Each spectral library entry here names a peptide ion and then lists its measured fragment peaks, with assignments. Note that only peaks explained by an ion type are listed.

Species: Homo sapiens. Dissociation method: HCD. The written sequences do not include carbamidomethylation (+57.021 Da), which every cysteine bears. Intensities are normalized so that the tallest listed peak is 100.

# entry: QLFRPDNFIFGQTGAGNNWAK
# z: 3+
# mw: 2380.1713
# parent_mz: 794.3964
#Product m/z	intensity	assignment
186.0864	6	internal GQ
205.0960	18	internal FG
213.0859	6	internal PD
214.1542	15	a2+
218.1490	15	y2+
261.1581	6	internal LF
287.1322	6	internal GQT
333.1545	19	internal FGQ
404.2268	21	y3+
427.2177	14	b7-H2O++
436.2213	8	b7++
500.7518	40	b8-H2O++
509.7560	39	b8++
514.7462	7	y10-H2O++
518.2729	13	y4+
528.2897	7	b4-NH3+
545.3112	11	b4+
566.2963	16	b9++
689.3324	47	y6+
757.3962	22	b6+
760.3637	32	y7+
800.3646	7	y8-NH3+
817.3903	100	y8+
854.4102	23	b7-NH3+
871.4379	43	b7+
901.4119	6	y9-NH3+
918.4371	66	y9+
990.5035	25	a8+
1000.4913	7	b8-H2O+
1001.4740	28	b8-NH3+
1018.5045	96	b8+
1029.4702	16	y10-NH3+
1046.4952	8	y10+
1113.5677	12	b9-H2O+
1114.5610	21	b9-NH3+
1131.5890	92	b9+
1232.5707	8	y12-H2O+
1233.5612	19	y12-NH3+
1250.5852	54	y12+
1278.6556	22	b10+
1335.6732	20	b11+
Chance of being right: 99%

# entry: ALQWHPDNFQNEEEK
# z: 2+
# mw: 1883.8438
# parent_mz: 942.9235
#Product m/z	intensity	assignment
147.1126	9	y1+
185.1284	5	b2+
258.1440	9	y2-H2O+
276.1570	8	y2+
313.1865	34	b3+
387.1942	9	y3-H2O+
452.2058	6	internal QWH
499.2660	10	b4+
608.3306	33	a5+
636.3260	28	b5+
648.2853	8	y5+
693.8013	12	y11++
786.8436	6	y12++
842.3528	8	y13-NH3++
848.4179	9	b7+
850.8723	5	y13++
1037.4510	10	y8+
1109.5154	7	b9+
1152.4875	7	y9+
1231.5170	6	y10-H2O+
1232.5085	8	y10-NH3+
1237.5837	7	b10+
1249.5338	100	y10+
1368.5835	6	y11-H2O+
1386.5908	17	y11+
1480.6644	6	b12+
1572.6740	5	y12+
1609.7098	6	b13+
Chance of being right: 90%

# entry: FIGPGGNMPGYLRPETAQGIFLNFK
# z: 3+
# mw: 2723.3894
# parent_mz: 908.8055
#Product m/z	intensity	assignment
212.1024	3	internal GPG
233.1632	38	a2+
261.1578	5	b2+
294.1792	11	y2+
318.1809	3	b3+
326.1426	4	internal PGGN
391.1944	4	y3-NH3+
408.2213	8	y3+
457.1835	4	internal PGGNM
521.3058	8	y4+
587.3222	3	internal PGYLR
626.2962	3	b7-NH3+
668.3719	11	y5+
760.9014	4	y13++
835.3966	3	b16-H2O++
838.4727	3	y7+
902.7825	4	precursor-H2O+++
903.1286	4	precursor-NH3+++
967.0129	3	y17-H2O++
976.0211	100	y17++
1041.5396	19	y18++
1042.0397	30	y18++ isotope
1098.5536	12	y19++
1127.0624	10	y20++
1155.5701	18	y21++
1204.1058	11	y22++
1224.1034	4	y23-NH3++
1232.6285	23	y23++
1364.7239	4	y12+
Chance of being right: 99%